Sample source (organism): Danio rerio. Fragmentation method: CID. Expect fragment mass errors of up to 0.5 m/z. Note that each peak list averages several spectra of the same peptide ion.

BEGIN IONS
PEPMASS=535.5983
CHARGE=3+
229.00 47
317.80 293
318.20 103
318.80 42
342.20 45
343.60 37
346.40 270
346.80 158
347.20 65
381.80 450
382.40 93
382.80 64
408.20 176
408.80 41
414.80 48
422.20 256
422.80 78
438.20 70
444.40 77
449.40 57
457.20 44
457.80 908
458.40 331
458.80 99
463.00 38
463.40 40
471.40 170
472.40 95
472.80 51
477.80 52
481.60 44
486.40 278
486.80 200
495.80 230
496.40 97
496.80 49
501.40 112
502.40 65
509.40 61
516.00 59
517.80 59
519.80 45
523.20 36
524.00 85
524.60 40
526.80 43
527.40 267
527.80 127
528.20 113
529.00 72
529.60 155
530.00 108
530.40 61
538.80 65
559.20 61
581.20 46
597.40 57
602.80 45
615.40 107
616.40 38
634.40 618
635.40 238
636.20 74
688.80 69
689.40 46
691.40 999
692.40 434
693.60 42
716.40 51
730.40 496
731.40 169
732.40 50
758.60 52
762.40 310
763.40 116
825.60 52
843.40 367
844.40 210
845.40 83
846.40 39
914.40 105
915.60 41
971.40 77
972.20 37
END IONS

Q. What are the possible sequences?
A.
#1 VELEGSDIAGPEGGFK | near certain

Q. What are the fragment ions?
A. 317.80 y6^2+ | 342.20 b3 | 346.40 y7^2+ | 381.80 y8^2+ | 408.20 y4 | 422.20 b8^2+ | 457.80 b9^2+ | 471.40 b4 | 486.40 b10^2+ | 495.80 y10^2+ | 529.60 parent-H2O^3+ | 615.40 b6 | 634.40 y6 | 635.40 y6 iso1 | 691.40 y7 | 692.40 y7 iso1 | 730.40 b7 | 731.40 b7 iso1 | 762.40 y8 | 763.40 y8 iso1 | 843.40 b8 | 844.40 b8 iso1 | 914.40 b9 | 915.60 b9 iso1

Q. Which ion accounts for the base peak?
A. The signal at m/z 691.40 is annotated y7: the last 7 residues (GPEGGFK), charge 1+.

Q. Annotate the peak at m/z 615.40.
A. Assignment for m/z 615.40: b6, i.e. the first 6 residues (VELEGS), charge 1+.

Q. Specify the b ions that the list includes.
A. b3, b4, b6, b7, b8, b9 and b10.